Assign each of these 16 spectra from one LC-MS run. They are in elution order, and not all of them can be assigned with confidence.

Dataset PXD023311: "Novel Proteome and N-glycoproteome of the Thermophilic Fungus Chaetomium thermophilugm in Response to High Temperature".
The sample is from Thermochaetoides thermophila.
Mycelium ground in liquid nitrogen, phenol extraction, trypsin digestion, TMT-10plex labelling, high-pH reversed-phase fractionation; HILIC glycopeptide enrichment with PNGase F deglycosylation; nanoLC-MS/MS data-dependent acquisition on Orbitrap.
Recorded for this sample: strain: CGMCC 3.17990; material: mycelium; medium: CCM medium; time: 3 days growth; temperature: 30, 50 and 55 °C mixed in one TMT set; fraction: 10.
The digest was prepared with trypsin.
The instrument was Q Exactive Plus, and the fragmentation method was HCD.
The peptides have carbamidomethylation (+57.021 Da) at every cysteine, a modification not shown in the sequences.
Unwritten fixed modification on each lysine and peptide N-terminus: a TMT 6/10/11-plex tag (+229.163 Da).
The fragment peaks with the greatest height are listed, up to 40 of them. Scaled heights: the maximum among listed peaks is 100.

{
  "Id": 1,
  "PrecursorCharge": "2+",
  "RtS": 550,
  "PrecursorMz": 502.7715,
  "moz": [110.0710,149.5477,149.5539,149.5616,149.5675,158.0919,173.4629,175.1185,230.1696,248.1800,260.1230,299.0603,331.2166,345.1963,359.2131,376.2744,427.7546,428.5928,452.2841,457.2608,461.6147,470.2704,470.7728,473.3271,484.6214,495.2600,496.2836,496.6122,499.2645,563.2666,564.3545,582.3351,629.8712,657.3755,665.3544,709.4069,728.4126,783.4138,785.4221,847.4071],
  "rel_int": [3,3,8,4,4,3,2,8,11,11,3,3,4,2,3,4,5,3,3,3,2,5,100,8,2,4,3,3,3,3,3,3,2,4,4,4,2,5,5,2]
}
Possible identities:
1. EM[+15.9949]GPIGR 35%
2. another sequence or form 65%
Neutral mass: 1003.528 Da
Peaks accounted for:
| m/z | ion |
|---|---|
| 158.09 | y1-NH3 |
| 175.12 | y1 |
| 230.17 | whole tag |
| 331.22 | a1 |
| 359.21 | b1 |
| 470.77 | precursor-CH4SO 2+ |
| 563.27 | b3 |
| 582.34 | y6-CH4SO |
| 709.41 | b5-CH4SO |

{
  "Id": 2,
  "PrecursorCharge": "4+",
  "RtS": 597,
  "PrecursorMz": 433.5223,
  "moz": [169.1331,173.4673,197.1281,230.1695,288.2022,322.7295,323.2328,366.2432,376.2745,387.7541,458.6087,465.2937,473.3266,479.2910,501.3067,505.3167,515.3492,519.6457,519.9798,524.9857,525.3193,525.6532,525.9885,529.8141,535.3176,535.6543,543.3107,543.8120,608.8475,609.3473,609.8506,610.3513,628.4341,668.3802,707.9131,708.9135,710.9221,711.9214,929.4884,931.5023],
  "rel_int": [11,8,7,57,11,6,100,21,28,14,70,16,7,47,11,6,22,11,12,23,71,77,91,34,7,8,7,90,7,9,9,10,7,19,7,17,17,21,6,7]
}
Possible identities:
1. GKSPEEIRK 85%
2. another sequence or form 15%
Calculated monoisotopic mass: 1730.0659 Da; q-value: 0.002; Neutral mass: 1730.060 Da
Peaks accounted for:
| m/z | ion |
|---|---|
| 230.17 | whole tag |
| 322.73 | b2 2+ |
| 323.23 | y3 2+ |
| 366.24 | b3 2+ |
| 376.27 | y1 |
| 387.75 | y4 2+ |
| 479.29 | b5 2+ |
| 515.35 | y2-NH3 |
| 535.32 | y7-H2O 2+ |
| 543.81 | b6 2+ |
| 628.43 | y3-NH3 |

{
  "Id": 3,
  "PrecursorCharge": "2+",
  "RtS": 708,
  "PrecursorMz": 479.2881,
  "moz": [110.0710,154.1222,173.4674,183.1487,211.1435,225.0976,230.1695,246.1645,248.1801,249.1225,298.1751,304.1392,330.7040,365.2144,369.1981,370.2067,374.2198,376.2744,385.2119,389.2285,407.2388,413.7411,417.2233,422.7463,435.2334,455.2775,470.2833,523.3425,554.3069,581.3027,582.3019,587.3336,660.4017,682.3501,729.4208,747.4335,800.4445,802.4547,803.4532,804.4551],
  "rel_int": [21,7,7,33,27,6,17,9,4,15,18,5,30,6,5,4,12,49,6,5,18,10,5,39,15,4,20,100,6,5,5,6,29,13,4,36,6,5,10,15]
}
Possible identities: unidentified
Neutral mass: 956.562 Da

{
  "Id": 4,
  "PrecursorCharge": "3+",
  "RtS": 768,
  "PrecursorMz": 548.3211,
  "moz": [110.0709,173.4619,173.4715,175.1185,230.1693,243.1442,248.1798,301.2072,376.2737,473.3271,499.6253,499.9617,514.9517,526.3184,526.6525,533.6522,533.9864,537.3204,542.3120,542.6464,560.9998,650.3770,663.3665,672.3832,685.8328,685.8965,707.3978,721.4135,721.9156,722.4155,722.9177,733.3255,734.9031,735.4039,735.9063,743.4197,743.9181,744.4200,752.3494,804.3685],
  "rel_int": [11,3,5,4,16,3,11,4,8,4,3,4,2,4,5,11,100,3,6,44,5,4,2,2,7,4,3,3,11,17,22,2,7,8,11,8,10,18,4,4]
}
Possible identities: unassigned
Neutral mass: 1641.941 Da

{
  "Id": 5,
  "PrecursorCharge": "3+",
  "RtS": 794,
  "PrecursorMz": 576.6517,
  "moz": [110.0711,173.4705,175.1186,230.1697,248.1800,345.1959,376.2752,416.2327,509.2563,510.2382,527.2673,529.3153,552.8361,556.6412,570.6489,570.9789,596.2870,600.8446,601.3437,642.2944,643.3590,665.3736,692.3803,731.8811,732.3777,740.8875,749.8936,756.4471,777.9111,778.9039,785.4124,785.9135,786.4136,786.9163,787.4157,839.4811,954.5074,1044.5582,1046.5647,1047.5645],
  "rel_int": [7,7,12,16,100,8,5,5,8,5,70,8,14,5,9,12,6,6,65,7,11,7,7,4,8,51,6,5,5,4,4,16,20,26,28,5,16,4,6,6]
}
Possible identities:
1. TSPQLPTQSPSLSR 45%
2. FWDFVSRISVSR 5%
3. another sequence or form 50%
The fragments do not clearly separate these candidates.
Neutral mass: 1726.933 Da
Peaks accounted for (first sequence):
| m/z | ion |
|---|---|
| 175.12 | y1 |
| 230.17 | whole tag |
| 570.65 | precursor-H2O 3+ |
| 570.98 | precursor-NH3 3+ |
| 643.36 | b4 |
| 756.45 | b5 |
| 954.51 | y9-H2O |

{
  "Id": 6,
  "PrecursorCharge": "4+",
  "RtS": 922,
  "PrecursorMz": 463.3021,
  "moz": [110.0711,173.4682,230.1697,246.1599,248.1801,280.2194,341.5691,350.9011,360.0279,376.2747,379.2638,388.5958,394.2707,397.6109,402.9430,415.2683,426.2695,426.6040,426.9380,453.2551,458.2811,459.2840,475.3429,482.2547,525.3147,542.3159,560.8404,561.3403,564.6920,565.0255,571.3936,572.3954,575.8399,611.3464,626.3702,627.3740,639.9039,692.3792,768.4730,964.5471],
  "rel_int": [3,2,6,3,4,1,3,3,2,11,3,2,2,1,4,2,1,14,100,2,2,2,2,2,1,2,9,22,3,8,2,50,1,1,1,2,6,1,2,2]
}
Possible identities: none found
Neutral mass: 1849.179 Da

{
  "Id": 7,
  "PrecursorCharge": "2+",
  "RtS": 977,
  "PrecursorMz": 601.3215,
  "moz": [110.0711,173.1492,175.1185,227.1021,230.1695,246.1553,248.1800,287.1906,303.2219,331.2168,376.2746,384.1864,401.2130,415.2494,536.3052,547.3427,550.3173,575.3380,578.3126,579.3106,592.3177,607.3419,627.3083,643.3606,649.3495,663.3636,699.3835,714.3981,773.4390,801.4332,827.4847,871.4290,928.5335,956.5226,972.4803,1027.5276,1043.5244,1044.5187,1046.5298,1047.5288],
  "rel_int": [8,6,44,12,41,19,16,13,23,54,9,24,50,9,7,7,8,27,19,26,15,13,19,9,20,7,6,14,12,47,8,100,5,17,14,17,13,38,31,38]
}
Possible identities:
1. TPFPEPER 45%
2. another sequence or form 55%
Neutral mass: 1200.628 Da
Peaks accounted for:
| m/z | ion |
|---|---|
| 175.12 | y1 |
| 227.10 | int(PE) |
| 230.17 | whole tag |
| 303.22 | a1 |
| 331.22 | b1 |
| 384.19 | y3-NH3 |
| 401.21 | y3 |
| 547.34 | a3 |
| 575.34 | b3 |
| 592.32 | precursor-H2O 2+ |
| 627.31 | y5 |
| 773.44 | a5 |
| 801.43 | b5 |
| 871.43 | y7 |
| 1027.53 | b7 |
Probably mixed in: GINEALEAR (2+, m/z 601.34): y2 246.16, b4 643.36, b5 714.40, b6 827.48, b7 956.52

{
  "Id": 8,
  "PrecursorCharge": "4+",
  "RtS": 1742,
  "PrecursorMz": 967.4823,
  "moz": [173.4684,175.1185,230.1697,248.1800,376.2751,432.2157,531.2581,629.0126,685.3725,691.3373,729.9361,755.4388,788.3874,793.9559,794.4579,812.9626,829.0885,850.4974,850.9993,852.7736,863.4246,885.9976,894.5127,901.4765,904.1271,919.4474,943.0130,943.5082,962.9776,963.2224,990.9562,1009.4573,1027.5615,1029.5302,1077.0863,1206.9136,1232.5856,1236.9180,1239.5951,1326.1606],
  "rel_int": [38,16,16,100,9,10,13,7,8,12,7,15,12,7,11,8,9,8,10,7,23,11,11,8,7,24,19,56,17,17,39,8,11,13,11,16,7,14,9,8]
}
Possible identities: not identified
Neutral mass: 3865.900 Da

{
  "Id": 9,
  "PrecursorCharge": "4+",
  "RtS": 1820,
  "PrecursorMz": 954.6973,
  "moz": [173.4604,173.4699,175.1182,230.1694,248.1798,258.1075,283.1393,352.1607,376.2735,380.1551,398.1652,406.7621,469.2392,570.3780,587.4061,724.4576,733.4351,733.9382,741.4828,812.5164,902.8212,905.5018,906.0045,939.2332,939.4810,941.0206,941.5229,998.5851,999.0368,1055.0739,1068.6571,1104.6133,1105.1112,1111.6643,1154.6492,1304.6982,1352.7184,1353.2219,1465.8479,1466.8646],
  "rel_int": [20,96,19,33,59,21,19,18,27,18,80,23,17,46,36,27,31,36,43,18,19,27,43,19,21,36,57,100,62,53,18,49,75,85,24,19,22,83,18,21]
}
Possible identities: none found
Neutral mass: 3814.760 Da

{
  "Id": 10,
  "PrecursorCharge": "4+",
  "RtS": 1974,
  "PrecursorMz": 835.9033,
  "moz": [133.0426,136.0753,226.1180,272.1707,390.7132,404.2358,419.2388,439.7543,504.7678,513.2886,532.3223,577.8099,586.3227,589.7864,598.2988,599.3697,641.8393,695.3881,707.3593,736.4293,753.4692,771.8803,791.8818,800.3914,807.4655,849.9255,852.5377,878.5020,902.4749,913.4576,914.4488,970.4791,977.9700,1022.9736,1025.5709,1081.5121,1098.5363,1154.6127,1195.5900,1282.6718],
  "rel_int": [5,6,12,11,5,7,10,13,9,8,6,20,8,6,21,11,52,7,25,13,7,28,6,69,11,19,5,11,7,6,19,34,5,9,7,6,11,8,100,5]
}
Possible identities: unidentified
Neutral mass: 3339.584 Da

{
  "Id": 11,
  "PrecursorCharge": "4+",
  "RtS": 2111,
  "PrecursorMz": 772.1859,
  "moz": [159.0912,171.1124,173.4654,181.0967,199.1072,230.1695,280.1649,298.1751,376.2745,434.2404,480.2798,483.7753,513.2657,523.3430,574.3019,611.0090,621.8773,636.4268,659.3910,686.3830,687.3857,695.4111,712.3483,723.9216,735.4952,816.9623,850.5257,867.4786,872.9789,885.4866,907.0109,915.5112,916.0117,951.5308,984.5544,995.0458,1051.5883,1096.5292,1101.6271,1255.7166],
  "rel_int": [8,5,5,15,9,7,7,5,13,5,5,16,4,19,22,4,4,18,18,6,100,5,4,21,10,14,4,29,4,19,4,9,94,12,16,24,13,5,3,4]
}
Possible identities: unknown
Neutral mass: 3084.714 Da

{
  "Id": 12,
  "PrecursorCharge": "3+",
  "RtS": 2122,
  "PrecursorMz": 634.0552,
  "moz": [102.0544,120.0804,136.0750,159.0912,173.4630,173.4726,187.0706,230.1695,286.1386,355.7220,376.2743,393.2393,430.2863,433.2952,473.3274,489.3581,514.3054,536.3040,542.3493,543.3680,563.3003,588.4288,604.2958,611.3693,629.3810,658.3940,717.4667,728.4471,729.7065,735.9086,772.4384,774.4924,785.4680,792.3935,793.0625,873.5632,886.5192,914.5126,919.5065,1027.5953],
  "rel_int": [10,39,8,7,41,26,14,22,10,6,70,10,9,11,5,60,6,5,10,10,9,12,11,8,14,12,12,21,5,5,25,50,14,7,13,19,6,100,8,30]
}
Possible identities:
1. ALQSVGQIVGEVLK selected as M+1 90%
Calculated monoisotopic mass: 1898.1606 Da; Neutral mass: 1899.144 Da (M+1 peak)
Peaks accounted for:
| m/z | ion |
|---|---|
| 102.05 | immonium E |
| 230.17 | whole tag |
| 286.14 | int(VGE) |
| 376.27 | y1 |
| 489.36 | y2 |
| 542.35 | b3 |
| 588.43 | y3 |
| 611.37 | b4-H2O |
| 629.38 | b4 |
| 717.47 | y4 |
| 728.45 | b5 |
| 774.49 | y5 |
| 785.47 | b6 |
| 873.56 | y6 |

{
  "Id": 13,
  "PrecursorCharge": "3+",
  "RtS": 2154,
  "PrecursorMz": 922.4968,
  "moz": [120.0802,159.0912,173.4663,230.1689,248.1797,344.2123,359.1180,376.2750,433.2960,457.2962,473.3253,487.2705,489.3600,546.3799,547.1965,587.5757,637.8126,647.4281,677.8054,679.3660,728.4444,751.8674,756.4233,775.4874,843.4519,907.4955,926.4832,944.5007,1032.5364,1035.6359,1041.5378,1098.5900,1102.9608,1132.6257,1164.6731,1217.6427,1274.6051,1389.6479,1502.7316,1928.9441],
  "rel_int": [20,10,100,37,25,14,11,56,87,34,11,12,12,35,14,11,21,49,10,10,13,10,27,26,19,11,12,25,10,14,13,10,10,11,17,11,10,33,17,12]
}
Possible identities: no confident match
Neutral mass: 2764.469 Da

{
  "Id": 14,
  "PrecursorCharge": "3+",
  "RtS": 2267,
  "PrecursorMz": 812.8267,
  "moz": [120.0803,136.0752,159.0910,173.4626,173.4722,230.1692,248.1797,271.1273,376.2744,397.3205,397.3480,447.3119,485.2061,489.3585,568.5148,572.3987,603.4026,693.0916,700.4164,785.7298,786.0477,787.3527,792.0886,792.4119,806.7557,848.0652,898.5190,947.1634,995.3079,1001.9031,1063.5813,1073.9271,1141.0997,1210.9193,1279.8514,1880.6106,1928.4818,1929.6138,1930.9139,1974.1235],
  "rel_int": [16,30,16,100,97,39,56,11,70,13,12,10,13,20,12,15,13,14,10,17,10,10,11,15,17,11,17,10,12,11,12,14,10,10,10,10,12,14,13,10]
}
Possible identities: no peptide assigned
Neutral mass: 2435.458 Da

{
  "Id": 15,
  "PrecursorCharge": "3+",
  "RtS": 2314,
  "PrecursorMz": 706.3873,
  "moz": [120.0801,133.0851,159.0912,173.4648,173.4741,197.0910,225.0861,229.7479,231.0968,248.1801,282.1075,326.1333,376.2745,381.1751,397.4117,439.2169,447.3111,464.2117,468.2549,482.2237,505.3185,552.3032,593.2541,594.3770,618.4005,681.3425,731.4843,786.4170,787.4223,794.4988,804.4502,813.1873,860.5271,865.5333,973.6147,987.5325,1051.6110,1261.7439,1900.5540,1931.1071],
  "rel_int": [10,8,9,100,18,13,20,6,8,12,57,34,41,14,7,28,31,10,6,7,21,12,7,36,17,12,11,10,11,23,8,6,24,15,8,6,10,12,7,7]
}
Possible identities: unassigned
Neutral mass: 2116.140 Da

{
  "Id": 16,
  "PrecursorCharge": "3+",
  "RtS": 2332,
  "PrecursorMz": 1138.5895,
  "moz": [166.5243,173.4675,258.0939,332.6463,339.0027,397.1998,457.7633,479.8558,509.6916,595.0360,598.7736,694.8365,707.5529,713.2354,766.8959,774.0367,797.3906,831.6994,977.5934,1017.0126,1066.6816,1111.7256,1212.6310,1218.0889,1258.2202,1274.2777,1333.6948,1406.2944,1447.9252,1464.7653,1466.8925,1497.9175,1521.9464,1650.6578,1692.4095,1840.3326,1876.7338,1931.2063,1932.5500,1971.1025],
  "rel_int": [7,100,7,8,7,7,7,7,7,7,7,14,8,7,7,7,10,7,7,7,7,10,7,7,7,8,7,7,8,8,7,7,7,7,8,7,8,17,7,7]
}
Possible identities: no peptide assigned
Neutral mass: 3412.747 Da